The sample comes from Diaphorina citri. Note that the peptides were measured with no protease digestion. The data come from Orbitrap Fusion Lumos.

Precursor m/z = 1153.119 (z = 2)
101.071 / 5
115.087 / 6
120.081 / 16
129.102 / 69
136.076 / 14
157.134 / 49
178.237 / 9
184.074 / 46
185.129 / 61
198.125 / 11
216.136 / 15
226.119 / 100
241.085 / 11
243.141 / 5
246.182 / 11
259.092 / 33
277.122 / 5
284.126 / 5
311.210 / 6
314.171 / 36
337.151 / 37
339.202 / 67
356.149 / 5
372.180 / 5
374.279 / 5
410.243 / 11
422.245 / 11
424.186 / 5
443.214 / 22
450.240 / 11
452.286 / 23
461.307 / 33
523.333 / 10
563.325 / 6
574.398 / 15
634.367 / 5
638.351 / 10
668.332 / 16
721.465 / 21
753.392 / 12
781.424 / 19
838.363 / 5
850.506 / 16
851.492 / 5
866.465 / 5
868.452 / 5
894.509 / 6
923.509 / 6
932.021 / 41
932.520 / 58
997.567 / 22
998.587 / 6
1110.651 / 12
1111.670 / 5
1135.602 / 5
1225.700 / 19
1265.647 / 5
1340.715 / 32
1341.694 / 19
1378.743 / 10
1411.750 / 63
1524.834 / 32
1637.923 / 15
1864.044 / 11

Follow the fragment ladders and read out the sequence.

Precursor (2+) at m/z 1153.119: neutral mass 2304.223 Da.

Stepping through the y ions from the C-terminus, beginning from water plus a proton (19.018):
y2 246.182: +227.164 = a gap that could be K + V
y3 374.279: +128.097 = K
y4 461.307: +87.028 = S
y5 574.398: +113.091 = L/I
y6 721.465: +147.067 = F
y7 850.506: +129.041 = E
y8 997.567: +147.061 = F
y9 1110.651: +113.084 = L/I
y11 1340.715: +230.064 = tentatively D + D
y12 1411.750: +71.035 = A
y13 1524.834: +113.084 = L/I
y14 1637.923: +113.089 = L/I
The whole peptide (MH+) lies 667.31 above the last y ion, matching residues left unassigned

b fragments, read from the N-terminus, starting with one proton (1.007):
b2 185.129: +184.122 = a gap that could be A + L/I
b3 314.171: +129.042 = E
b4 443.214: +129.043 = E
b6 668.332: +225.118 = a gap that could be P + Q
b7 781.424: +113.092 = L/I
b8 894.509: +113.085 = L/I

From these steps alone: <184.122>EE<225.118>LLA<230.064>LFEFLSK<227.164>. L stands for leucine or isoleucine, which have the same mass.

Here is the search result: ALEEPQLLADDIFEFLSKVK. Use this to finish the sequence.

AL weighs 184.121, for the gap of 184.122.
PQ weighs 225.111, for the gap of 225.118.
DD weighs 230.054, for the gap of 230.064.
VK weighs 227.163, for the gap of 227.164.
The whole peptide comes to 2304.225 Da, against 2304.223 measured.

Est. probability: 99%
Assigned peaks:
246.182  y2
374.279  y3
461.307  y4
574.398  y5
721.465  y6
850.506  y7
997.567  y8
1110.651  y9
1225.700  y10
1340.715  y11
1411.750  y12
1524.834  y13
1637.923  y14
932.021  y16^2
185.129  b2
314.171  b3
443.214  b4
668.332  b6
781.424  b7
894.509  b8
129.102  y1-H2O
923.509  y16-NH3^2
157.134  a2
198.125  int. PQ-CO
216.136  int. SK
226.119  int. PQ
241.085  int. EE-H2O
259.092  int. EE
339.202  int. PQL
356.149  int. EEP
372.180  int. LEE
424.186  int. FEF
452.286  int. PQLL
638.351  int. PQLLAD
101.071  Imm-Q
120.081  Imm-F
932.520  y16^2+i